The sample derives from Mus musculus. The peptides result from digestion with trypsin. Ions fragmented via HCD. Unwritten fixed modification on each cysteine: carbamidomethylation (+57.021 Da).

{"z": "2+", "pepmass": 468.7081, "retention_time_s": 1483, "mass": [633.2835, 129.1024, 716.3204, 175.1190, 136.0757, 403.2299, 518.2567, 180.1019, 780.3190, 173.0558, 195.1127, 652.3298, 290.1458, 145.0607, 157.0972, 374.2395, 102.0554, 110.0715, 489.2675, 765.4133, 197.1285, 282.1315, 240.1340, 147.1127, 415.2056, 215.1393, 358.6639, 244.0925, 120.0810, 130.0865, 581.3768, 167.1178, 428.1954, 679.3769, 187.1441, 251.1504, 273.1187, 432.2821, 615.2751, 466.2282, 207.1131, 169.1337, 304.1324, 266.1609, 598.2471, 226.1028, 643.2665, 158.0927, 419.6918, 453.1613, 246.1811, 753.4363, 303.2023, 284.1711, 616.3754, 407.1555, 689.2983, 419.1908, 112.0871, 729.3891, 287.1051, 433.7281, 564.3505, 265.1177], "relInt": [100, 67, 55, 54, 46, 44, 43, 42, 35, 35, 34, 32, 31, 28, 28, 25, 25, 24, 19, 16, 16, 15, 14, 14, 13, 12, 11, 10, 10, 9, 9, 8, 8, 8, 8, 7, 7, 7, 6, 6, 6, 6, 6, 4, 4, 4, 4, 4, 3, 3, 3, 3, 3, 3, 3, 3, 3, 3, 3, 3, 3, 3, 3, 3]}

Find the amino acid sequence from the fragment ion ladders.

The precursor ion (m/z 468.7081, charge 2+) has a neutral mass of 935.402 Da.

y series from the C-terminal end, starting value H2O + H+ (19.018):
y1 175.1190: +156.1012 = R
y2 290.1458: +115.0268 = D
y3 403.2299: +113.0841 = L/I
y4 518.2567: +115.0268 = D
y5 633.2835: +115.0268 = D
y6 780.3190: +147.0355 = M(+15.99)
Gap from the last y ion to MH+: 156.09 = possibly R, or G + V

b series, reading in from the N-terminus, initial value a proton (1.007):
b(n) 157.0972: +156.0899 = possibly R, or G + V
b(n) 304.1324: +147.0352 = M(+15.99)

These singly charged ions give only part of the sequence: <156.0899>M(ox)DDLDR. L = Leu or Ile.

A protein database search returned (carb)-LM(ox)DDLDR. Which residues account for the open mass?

156.0899 Da is (carb)-L, whose residues add up to 156.090.
Whole peptide: calculated 935.402 Da, measured 935.402.

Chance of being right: 0.85
What each peak is:
175.1190	y1
290.1458	y2
403.2299	y3
518.2567	y4
633.2835	y5
780.3190	y6
157.0972	b1
304.1324	b2
158.0927	y1-NH3
273.1187	y2-NH3
615.2751	y5-H2O
716.3204	y6-CH4SO
240.1340	b2-CH4SO
129.1024	a1
112.0871	Imm-R-NH3